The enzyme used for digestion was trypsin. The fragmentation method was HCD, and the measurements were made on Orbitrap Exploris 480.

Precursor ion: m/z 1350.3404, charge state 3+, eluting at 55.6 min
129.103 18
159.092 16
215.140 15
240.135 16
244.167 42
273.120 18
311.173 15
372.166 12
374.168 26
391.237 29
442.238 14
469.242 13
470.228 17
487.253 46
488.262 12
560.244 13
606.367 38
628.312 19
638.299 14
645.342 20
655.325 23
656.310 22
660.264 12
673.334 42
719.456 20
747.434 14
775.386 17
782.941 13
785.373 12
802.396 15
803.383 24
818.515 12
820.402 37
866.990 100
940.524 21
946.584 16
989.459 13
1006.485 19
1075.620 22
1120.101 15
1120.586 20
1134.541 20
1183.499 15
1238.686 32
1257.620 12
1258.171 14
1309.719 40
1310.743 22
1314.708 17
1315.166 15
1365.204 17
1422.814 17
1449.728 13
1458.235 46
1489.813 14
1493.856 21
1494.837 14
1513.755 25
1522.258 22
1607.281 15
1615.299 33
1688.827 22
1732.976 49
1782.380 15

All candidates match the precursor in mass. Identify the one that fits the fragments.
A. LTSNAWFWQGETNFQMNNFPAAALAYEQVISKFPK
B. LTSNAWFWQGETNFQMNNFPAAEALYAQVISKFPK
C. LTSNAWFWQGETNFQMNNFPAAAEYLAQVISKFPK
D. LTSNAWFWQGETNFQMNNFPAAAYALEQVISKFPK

A = LTSNAWFWQGETNFQMNNFPAAALAYEQVISKFPK. Matched b and y ion counts: 28 for A, 24 for B, 25 for C and 26 for D.

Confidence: 0.99
What each peak is: 244.167 (y2+) | 391.237 (y3+) | 606.367 (y5+) | 719.456 (y6+) | 818.515 (y7+) | 946.584 (y8+) | 1075.620 (y9+) | 1238.686 (y10+) | 1309.719 (y11+) | 1422.814 (y12+) | 1493.856 (y13+) | 747.434 (y13++) | 782.941 (y14++) | 1732.976 (y16+) | 866.990 (y16++) | 940.524 (y17++) | 1120.101 (y20++) | 1365.204 (y24++) | 1458.235 (y26++) | 1522.258 (y27++) | 1615.299 (y28++) | 1688.827 (y29++) | 215.140 (b2+) | 487.253 (b5+) | 673.334 (b6+) | 820.402 (b7+) | 1006.485 (b8+) | 1134.541 (b9+) | 129.103 (y1-H2O+) | 1449.728 (y26-NH3++) | 1513.755 (y27-NH3++) | 469.242 (b5-H2O+) | 470.228 (b5-NH3+) | 655.325 (b6-H2O+) | 656.310 (b6-NH3+) | 802.396 (b7-H2O+) | 803.383 (b7-NH3+) | 989.459 (b8-NH3+) | 645.342 (a6+) | 240.135 (PAA internal) | 273.120 (SNA internal) | 311.173 (PAAA internal) | 372.166 (NAW internal) | 374.168 (TSNA internal) | 159.092 (immonium W)